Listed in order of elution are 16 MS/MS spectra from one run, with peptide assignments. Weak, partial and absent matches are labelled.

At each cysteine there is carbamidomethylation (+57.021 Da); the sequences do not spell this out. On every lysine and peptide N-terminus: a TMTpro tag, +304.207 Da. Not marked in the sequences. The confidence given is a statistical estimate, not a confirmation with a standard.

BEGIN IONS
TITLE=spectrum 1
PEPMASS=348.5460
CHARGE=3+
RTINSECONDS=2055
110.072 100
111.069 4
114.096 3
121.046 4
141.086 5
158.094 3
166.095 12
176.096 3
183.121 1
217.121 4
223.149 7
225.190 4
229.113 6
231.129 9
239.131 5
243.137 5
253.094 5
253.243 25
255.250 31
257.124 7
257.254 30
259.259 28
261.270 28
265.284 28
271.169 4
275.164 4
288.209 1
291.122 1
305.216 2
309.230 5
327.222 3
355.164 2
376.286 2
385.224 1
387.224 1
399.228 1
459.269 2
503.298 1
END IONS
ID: no peptide assigned
Precursor neutral mass: 1042.616 Da

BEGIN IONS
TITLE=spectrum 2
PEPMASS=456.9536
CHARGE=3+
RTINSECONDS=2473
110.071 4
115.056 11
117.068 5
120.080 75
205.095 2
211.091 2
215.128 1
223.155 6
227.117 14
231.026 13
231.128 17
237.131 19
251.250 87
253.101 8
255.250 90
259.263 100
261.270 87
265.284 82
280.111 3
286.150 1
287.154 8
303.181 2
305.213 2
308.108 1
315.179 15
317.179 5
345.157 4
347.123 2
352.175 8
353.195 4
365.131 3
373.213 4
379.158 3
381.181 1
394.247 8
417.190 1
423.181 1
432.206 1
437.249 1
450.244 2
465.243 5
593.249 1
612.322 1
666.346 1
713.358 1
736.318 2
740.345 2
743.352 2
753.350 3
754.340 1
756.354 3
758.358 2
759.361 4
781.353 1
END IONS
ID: no reliable match
Precursor neutral mass: 1367.839 Da

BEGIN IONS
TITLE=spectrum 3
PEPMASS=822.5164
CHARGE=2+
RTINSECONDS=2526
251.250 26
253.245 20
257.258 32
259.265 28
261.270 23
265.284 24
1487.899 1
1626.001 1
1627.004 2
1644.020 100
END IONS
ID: EAQAGKK
Confidence: weak, 60%
Precursor neutral mass: 1643.018 Da
Peak labels: [(1644.020, "precursor")]

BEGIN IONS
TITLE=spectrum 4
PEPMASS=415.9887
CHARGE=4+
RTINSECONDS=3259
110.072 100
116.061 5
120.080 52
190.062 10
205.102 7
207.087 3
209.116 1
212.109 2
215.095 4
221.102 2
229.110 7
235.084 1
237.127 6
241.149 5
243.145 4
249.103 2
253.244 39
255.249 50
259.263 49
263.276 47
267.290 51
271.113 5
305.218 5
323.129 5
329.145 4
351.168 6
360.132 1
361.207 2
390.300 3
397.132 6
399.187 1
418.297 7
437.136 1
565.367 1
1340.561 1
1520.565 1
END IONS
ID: unknown
Precursor neutral mass: 1659.926 Da

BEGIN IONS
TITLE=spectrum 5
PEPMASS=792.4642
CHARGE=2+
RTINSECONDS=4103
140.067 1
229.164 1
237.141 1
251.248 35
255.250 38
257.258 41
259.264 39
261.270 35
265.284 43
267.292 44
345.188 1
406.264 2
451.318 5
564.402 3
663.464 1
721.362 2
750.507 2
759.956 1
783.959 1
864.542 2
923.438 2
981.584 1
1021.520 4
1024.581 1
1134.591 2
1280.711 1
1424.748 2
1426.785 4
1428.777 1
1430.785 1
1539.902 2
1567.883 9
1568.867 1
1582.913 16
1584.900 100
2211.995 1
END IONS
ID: TPQASSLSGK
Confidence: very weak, 30%
Not ruled out: TRENSQLK (very weak, 10%)
More than one peptide fits the precursor and some of the fragments.
Precursor neutral mass: 1582.914 Da
Peak labels, taking the likeliest candidate: [(406.264, "b1"), (451.318, "y1"), (783.959, "precursor-NH3(2+)")]
Likely also present: ANACNSVIK, 2+, precursor 792.96. Ions: y2 564.402, b4 721.362, y4 750.507, y5 864.542, y6 1024.581, b8 1134.591

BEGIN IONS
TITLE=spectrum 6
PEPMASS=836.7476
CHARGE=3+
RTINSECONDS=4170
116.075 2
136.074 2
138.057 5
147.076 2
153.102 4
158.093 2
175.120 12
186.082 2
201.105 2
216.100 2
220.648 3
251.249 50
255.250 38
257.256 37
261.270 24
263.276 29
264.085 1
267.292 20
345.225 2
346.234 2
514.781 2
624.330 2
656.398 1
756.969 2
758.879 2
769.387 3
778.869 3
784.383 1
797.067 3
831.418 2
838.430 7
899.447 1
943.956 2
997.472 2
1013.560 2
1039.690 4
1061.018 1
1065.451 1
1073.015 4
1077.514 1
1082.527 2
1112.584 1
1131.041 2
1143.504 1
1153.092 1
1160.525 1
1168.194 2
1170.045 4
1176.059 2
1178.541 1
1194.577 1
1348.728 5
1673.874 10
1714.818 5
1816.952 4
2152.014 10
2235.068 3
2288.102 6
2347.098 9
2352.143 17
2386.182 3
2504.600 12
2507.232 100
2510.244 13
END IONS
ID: no confident match
Precursor neutral mass: 2507.221 Da

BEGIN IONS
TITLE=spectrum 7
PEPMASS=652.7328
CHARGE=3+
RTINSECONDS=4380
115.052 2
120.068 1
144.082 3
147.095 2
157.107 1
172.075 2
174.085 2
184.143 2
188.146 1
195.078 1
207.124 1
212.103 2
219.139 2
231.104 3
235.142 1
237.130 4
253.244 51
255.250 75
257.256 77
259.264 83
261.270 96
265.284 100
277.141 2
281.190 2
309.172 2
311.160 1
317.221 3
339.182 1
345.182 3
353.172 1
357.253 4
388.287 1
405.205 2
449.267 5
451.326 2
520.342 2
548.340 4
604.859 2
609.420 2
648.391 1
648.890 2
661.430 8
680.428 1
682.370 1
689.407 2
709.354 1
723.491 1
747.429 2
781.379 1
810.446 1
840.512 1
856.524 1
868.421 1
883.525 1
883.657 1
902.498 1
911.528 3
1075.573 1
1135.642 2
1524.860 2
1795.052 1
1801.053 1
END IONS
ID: unknown
Precursor neutral mass: 1955.177 Da

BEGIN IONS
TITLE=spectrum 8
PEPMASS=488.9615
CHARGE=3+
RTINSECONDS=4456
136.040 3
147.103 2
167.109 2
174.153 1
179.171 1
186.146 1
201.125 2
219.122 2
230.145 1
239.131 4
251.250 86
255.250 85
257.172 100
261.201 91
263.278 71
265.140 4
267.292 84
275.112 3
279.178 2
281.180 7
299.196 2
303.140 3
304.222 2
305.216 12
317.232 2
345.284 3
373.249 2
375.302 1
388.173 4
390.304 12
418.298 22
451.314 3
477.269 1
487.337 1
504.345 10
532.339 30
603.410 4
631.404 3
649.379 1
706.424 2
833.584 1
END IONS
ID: none found
Precursor neutral mass: 1463.863 Da

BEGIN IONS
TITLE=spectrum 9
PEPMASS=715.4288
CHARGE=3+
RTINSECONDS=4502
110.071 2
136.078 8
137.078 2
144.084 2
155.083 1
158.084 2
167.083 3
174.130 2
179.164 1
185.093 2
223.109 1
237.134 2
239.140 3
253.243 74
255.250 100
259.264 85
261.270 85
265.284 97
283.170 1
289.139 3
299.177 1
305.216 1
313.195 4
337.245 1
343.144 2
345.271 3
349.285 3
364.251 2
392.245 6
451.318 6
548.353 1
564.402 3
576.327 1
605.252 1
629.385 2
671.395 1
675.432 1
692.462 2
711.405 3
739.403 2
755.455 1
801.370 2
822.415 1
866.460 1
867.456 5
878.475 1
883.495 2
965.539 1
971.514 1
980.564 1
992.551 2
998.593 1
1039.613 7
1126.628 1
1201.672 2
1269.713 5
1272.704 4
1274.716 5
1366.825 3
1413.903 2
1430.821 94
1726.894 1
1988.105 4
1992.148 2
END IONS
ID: no peptide assigned
Precursor neutral mass: 2143.265 Da

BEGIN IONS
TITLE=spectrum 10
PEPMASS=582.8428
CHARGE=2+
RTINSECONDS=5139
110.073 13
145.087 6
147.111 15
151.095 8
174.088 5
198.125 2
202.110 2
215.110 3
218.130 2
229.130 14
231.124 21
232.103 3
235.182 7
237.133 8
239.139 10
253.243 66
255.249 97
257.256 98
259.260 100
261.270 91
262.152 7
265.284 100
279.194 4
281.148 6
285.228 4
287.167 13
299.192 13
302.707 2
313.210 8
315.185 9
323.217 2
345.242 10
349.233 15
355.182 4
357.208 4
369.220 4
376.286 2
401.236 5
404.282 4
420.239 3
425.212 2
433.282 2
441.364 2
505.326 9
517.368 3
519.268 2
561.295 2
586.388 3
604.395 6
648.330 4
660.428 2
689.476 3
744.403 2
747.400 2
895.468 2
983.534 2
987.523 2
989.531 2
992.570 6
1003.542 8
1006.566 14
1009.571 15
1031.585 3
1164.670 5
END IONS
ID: unidentified
Precursor neutral mass: 1163.671 Da

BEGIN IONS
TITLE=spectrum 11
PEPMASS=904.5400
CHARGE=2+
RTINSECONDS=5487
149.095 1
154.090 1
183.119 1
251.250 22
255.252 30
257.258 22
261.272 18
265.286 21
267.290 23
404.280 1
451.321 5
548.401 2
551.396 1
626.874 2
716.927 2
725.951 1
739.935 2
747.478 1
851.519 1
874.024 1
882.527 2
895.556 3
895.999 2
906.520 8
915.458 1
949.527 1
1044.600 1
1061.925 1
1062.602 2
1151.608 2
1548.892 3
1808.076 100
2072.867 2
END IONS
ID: VQLTPGQTEVK
Confidence: moderate, 65%
Precursor neutral mass: 1807.065 Da
Peak labels: [(404.280, "b1"), (451.321, "y1"), (882.527, "b6-H2O"), (1044.600, "y7-H2O"), (1062.602, "y7"), (1808.076, "precursor")]

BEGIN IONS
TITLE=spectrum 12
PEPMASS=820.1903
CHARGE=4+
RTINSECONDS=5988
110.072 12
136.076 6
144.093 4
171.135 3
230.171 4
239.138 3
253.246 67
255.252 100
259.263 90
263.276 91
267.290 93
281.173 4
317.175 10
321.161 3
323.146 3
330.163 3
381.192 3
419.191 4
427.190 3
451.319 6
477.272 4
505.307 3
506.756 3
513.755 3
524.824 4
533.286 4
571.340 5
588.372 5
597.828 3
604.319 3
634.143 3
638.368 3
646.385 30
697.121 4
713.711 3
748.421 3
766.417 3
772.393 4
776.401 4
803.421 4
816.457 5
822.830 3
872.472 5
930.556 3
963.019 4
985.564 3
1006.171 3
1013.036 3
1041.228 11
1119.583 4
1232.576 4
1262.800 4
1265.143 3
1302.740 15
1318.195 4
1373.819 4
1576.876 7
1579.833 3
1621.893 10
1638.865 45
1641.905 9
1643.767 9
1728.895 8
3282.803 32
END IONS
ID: unassigned
Precursor neutral mass: 3276.732 Da

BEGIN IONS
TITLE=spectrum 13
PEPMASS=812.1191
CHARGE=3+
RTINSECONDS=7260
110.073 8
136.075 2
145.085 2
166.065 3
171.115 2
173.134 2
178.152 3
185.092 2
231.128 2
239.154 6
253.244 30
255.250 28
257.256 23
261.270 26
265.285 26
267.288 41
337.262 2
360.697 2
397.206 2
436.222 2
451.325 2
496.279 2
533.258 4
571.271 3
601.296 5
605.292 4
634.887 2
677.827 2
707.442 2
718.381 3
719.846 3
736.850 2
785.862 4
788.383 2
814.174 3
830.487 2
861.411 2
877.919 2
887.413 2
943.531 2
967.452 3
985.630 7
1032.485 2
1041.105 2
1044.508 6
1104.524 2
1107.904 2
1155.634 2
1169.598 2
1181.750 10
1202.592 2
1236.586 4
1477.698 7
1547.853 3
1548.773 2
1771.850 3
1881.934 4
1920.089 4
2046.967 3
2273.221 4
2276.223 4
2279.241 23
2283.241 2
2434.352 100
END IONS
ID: KTFPVSYDLEELQTR
Confidence: very weak, 25%
Precursor neutral mass: 2433.335 Da
Peak labels: [(136.075, "imm(Y)"), (436.222, "y7-NH3(2+)"), (634.887, "b6(2+)"), (830.487, "b9(2+)"), (985.630, "b3"), (1181.750, "b5"), (1236.586, "y10-NH3"), (2434.352, "precursor")]

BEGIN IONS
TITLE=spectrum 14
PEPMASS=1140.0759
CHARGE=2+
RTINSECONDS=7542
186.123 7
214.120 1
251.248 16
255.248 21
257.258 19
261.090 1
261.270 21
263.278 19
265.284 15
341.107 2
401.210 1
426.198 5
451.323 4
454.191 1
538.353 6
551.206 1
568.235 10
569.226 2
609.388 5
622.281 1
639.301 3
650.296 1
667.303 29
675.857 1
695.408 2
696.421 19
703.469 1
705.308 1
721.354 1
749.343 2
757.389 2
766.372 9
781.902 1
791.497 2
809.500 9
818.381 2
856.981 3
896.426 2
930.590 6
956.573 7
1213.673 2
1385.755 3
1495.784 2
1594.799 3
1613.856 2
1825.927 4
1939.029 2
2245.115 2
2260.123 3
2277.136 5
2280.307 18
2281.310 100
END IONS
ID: no peptide assigned
Precursor neutral mass: 2278.137 Da

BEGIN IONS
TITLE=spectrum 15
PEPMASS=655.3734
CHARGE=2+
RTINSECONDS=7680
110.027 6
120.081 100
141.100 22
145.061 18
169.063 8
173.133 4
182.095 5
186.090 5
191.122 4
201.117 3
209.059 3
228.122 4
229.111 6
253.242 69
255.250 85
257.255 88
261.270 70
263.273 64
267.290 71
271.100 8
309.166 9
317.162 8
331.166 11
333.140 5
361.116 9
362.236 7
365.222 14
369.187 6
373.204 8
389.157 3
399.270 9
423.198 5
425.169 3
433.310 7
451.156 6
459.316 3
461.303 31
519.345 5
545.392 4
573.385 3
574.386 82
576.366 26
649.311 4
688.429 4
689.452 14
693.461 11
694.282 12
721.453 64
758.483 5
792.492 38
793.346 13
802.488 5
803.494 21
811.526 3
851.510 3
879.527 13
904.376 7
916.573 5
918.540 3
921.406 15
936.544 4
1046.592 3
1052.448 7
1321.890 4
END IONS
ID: no peptide assigned
Precursor neutral mass: 1308.732 Da

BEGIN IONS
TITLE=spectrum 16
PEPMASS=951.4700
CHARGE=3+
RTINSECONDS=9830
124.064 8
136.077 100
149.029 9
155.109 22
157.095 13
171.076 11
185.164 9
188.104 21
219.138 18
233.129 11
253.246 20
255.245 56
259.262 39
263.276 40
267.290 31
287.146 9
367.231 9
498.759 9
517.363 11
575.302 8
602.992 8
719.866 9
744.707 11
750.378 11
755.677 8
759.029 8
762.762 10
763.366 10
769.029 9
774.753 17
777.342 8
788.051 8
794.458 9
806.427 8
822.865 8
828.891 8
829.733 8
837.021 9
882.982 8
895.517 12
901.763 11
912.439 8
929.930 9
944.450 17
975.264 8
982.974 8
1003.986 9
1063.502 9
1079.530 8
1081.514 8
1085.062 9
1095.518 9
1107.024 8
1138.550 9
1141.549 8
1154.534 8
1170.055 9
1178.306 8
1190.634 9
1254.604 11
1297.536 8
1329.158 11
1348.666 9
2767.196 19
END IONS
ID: no confident match
Precursor neutral mass: 2851.388 Da

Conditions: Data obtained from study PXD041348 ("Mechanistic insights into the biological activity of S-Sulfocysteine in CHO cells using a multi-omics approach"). The sample was obtained from Cricetulus griseus. Sample conditions: run type: fraction series; strain: CHO-K1 GS; material: cells; extract: tryptic peptides, high pH reversed-phase fraction; fraction: fraction 3. The sample was digested using trypsin. Instrument | timsTOF Pro.